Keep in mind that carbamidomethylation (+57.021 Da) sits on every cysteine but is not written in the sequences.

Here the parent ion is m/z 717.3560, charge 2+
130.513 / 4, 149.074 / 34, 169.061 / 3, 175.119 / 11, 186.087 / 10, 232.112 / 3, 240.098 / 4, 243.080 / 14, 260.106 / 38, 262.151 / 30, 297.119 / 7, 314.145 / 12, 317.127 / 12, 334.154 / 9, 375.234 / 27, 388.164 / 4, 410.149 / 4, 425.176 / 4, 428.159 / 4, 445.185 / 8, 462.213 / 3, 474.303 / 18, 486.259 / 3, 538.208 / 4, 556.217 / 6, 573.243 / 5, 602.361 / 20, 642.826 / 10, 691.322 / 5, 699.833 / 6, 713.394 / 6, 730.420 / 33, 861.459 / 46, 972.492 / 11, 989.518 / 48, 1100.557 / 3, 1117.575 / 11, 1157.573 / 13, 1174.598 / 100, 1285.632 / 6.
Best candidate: MQGQQMQQVISR
How sure: 99%
Alternative assignments: none in contention
Precursor mass error: +4.1 ppm | Share of listed intensity explained: 86% | Bonds covered: 10 of 11 | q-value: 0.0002 | Measured neutral mass: 1432.697 Da | Specificity: one end was not made by the enzyme
Labelled peaks: 175.12 (y1) | 186.09 (internal QG) | 232.11 (a2) | 243.08 (b2-NH3) | 260.11 (b2) | 262.15 (y2) | 314.15 (internal QGQ) | 317.13 (b3) | 375.23 (y3) | 388.16 (internal QQM) | 428.16 (b4-NH3) | 445.19 (b4) | 474.30 (y4) | 486.26 (y8-H2O++) | 556.22 (b5-NH3) | 573.24 (b5) | 602.36 (y5) | 642.83 (y11-H2O++) | 713.39 (y6-NH3) | 730.42 (y6) | 861.46 (y7) | 972.49 (y8-NH3) | 989.52 (y8) | 1100.56 (y9-NH3) | 1117.58 (y9) | 1157.57 (y10-NH3) | 1174.60 (y10) | 1285.63 (y11-NH3)

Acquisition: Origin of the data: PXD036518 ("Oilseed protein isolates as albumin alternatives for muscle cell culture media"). The study tests bulk oilseed protein isolates from rapeseed, cottonseed and soybean as cheap replacements for recombinant albumin in serum-free media for bovine muscle stem cells. The isolates were characterized by shotgun proteomics to relate their protein composition to their function in culture. Experimental condition: organism: Brassica napus; material: rapeseed protein isolate; extract: alkaline extraction, acid precipitation, soluble at pH 7.2, ultrafiltration 3 kDa. Protease used: trypsin. Acquired on Orbitrap Exploris 480 with HCD.